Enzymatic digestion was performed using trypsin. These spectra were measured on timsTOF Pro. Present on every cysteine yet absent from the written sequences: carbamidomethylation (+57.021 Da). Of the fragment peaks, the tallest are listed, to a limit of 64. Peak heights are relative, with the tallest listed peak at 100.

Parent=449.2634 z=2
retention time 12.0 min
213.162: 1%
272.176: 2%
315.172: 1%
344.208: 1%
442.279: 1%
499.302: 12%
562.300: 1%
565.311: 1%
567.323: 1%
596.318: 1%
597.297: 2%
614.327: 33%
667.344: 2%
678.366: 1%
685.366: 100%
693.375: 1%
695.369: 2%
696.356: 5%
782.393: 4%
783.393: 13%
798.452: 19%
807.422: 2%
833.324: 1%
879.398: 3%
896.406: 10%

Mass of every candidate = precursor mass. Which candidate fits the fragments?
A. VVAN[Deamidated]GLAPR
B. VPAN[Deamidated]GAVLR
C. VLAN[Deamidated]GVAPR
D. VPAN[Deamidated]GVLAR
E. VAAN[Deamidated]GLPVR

Answer: C, VLAN[Deamidated]GVAPR.

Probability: 99%
Peaks accounted for: y2 = 272.18, y4 = 442.28, y5 = 499.30, y6 = 614.33, y7 = 685.37, y8 = 798.45, b2 = 213.16, y6-NH3 = 597.30